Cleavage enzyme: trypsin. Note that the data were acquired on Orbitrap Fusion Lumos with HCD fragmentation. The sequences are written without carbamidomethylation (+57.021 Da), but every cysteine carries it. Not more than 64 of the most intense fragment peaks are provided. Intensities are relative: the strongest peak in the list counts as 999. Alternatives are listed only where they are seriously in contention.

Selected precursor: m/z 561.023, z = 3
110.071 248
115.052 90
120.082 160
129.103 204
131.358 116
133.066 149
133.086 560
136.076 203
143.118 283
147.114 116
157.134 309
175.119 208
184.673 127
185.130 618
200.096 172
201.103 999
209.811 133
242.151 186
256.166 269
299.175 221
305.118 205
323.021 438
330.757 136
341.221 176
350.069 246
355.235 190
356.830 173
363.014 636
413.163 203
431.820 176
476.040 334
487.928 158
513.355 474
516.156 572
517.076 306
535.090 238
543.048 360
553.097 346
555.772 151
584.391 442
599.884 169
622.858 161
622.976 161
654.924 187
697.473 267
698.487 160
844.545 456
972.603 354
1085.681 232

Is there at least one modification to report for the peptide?
No reportable modification.

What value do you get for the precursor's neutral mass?
1680.047 Da, from (m/z − 1.00728) × 3.

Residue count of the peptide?
It contains 15 residues.

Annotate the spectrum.
y1 +R (175.119), y4 +PKI (513.355), y5 +A (584.391), y6 +L (697.473), y7 +F (844.545), y8 +Q (972.603), y9 +L (1085.681), y10++ +L (599.884), b2 +LA (185.130), b3 +A (256.166), b4 +V (355.235), a2 (157.134), internal AAV (242.151), internal AVQ (299.175), internal VQL (341.221), imm. F (120.082)

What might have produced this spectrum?
LAAVQLLQFLAPKIR, 99%